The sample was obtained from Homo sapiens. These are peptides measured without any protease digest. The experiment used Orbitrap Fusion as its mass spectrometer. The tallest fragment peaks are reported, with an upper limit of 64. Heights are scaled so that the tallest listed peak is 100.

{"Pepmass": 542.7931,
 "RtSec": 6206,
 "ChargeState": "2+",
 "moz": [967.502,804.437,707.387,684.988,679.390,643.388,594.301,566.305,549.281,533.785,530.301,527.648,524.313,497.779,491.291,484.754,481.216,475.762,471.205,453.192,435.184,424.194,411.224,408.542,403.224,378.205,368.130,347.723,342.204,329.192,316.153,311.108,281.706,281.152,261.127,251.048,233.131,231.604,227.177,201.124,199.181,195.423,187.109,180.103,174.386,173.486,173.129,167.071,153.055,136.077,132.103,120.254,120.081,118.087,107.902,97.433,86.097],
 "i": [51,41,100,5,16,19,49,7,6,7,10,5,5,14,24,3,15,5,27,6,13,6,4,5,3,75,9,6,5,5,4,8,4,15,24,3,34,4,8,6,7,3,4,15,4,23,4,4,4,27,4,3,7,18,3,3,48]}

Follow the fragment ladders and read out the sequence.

In neutral form, the 2+ precursor at m/z 542.7931 has a mass of 1083.572 Da.

The y-ion series, read from the C-terminus, with a start of 19.018 (water plus a proton):
y1 118.087: +99.069 = V
y2 281.152: +163.065 = Y
y3 378.205: +97.053 = P
y4 491.291: +113.086 = L/I
Intact peptide (MH+) less the final y ion: 593.29 = a gap of unknown composition

b series (read from the N-terminus; start 1.007, a proton):
b2 261.127: +260.120 = a gap (could be L/I + M(+15.99), or P + Y, in either order)
b3 424.194: +163.067 = Y
b4 481.216: +57.022 = G
b5 594.301: +113.085 = L/I
b6 707.387: +113.086 = L/I
b7 804.437: +97.050 = P
b8 967.502: +163.065 = Y
Whole peptide (MH+, less water) minus the last b ion: 99.07 = V

What the steps support is [260.120 Da]YGLLPYV; they leave the rest open. L is written for L/I.

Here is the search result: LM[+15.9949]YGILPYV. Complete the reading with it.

The gap of 260.120 is LM[+15.9949], calculated 260.119.
Total: 1083.567 Da calculated, 1083.572 Da from the precursor.

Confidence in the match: near certain, 99%
Ion assignments: 86.097 -> imm L/I, 118.087 -> y1, 136.077 -> imm Y, 199.181 -> int. IL-CO, 227.177 -> int. IL, 233.131 -> a2, 261.127 -> b2, 281.152 -> y2, 311.108 -> int. M[+15.9949]Y, 368.130 -> int. M[+15.9949]YG, 378.205 -> y3, 424.194 -> b3, 481.216 -> b4, 491.291 -> y4, 530.301 -> b5-CH4SO, 533.785 -> parent-H2O 2+, 566.305 -> a5, 594.301 -> b5, 643.388 -> b6-CH4SO, 679.390 -> a6, 707.387 -> b6, 804.437 -> b7, 967.502 -> b8